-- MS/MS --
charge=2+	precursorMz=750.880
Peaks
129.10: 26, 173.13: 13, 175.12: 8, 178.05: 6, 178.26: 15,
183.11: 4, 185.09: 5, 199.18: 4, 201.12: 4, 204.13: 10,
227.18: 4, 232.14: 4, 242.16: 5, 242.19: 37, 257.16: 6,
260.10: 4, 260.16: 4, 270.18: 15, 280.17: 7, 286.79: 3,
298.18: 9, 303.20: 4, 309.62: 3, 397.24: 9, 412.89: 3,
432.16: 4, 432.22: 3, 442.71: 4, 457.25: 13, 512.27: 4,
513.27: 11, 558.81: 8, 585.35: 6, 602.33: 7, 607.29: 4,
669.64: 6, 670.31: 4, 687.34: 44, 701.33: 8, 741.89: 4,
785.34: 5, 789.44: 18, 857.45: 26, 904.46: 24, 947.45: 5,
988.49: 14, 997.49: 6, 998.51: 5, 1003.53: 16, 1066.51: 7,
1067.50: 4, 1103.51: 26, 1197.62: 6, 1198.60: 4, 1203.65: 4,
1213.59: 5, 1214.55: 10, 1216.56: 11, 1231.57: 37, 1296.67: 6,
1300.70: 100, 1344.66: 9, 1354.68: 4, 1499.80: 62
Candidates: {"(cam)-VLQDMGLPTGAEGR": "80%"}
Measured neutral mass: 1499.745 Da
Ion assignments:
- 129.10: a1
- 175.12: y1
- 232.14: y2
- 242.19: a2
- 270.18: b2
- 432.16: internal QDMG
- 432.22: y4
- 513.27: b4
- 607.29: y12-H2O²⁺
- 687.34: y7
- 701.33: b6
- 857.45: y9
- 988.49: y10
- 1103.51: y11
- 1214.55: y12-NH3
- 1231.57: y12
- 1344.66: y13

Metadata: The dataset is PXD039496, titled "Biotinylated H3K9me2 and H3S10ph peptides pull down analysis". Sample from Mus musculus. Peptides were generated by digestion with trypsin. MS instrument: Orbitrap Fusion Lumos. The software merged each recognised isotope cluster into one peak at charge 1.